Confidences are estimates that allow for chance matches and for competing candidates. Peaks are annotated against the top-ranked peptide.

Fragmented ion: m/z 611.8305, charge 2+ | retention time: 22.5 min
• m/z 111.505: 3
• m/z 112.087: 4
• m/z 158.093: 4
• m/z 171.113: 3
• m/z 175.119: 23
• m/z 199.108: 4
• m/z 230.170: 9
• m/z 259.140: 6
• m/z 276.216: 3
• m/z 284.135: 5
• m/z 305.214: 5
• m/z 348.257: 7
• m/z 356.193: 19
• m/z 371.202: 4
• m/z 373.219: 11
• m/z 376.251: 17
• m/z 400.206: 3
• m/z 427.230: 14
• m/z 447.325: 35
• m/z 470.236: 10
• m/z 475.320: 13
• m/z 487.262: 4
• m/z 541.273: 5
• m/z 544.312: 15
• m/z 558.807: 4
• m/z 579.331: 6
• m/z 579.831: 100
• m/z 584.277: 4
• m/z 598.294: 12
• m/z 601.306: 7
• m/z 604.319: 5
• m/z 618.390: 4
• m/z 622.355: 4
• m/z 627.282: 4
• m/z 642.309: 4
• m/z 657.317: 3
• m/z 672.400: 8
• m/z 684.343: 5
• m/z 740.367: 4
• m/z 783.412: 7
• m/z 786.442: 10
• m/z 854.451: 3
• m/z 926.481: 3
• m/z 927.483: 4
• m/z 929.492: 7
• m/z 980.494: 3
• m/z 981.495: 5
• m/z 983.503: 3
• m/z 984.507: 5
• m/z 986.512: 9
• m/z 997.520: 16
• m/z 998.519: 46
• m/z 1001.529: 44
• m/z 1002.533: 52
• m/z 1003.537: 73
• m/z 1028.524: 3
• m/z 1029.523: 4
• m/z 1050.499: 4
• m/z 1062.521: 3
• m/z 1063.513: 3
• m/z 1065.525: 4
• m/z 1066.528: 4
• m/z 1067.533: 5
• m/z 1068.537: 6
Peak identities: 175.119 is y1, 373.219 is y3, 487.262 is y4, 601.306 is y5, 376.251 is b1, 475.320 is b2, 622.355 is b3, 158.093 is y1-NH3, 259.140 is y2-NH3, 356.193 is y3-NH3, 470.236 is y4-NH3, 584.277 is y5-NH3, 684.343 is y6-CH4SO, 783.412 is y7-CH4SO, 672.400 is b4-CH4SO, 786.442 is b5-CH4SO, 929.492 is b6-H2O, 348.257 is a1, 447.325 is a2, 579.831 is precursor-CH4SO++, 112.087 is R-NH3 immonium, 305.214 is intact tag
Hits: {"(tmtpro)-AVM(ox)NNPTR": "firm"}
Modifications: a TMTpro tag on the N-terminus and oxidation on M3; Precursor mass error: +0.3 ppm; Bond coverage: 6 of 7; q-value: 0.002; Neutral mass: 1221.646 Da; Cleavage: one end was not made by the enzyme; Order taken from the database: P6-T7

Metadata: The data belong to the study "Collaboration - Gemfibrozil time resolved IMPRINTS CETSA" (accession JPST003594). Species sampled: Homo sapiens. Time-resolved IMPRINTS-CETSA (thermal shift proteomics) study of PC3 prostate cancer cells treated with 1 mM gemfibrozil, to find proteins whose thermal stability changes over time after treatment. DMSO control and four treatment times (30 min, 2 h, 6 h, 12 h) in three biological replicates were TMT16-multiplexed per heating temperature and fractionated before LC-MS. Experimental condition: strain: PC3; fraction: 5. The peptides result from digestion with trypsin. Mass spectrometer: Q Exactive. Fragmentation method: HCD.